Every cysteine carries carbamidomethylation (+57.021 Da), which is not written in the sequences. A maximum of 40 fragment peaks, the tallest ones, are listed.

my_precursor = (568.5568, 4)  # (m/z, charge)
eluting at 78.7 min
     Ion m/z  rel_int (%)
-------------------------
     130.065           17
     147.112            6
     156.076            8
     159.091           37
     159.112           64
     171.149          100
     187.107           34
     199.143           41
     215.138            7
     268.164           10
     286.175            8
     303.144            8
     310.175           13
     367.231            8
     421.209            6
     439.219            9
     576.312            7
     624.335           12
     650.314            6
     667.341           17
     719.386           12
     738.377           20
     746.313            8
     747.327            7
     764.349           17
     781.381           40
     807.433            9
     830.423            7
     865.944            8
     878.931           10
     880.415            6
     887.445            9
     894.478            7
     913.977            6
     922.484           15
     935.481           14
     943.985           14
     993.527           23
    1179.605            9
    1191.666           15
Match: VVSVLTVLHQDWLNGK(carb)EYK, 90%
Mods: carbamylation on K16 | Precursor mass error: -3.4 ppm | Intensity explained: 75% | Order not fixed by the main ion series: T6-D11, W12-L13, G15-K16
Annotation:
y1 147.112
imm. W 159.091
internal-VS-CO 159.112
a2 171.149
internal-VS 187.107
b2 199.143
internal-LT 215.138
b3-H2O 268.164
b3 286.175
y2 310.175
b4-H2O 367.231
y3-H2O 421.209
y3 439.219
y5-NH3 650.314
y5 667.341
y6-NH3 764.349
y6 781.381
y14-NH3 2+ 878.931
y14 2+ 887.445
y15-NH3 2+ 935.481
y15 2+ 943.985
y16 2+ 993.527
b11 1191.666

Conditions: Sample origin: Homo sapiens. Conditions of this sample: material: colon biopsy tissue; clinical group: severe ulcerative colitis; treatment: none (no infliximab history). Digestion was done with trypsin. Spectra were acquired by HCD fragmentation; the instrument was Orbitrap Exploris 480.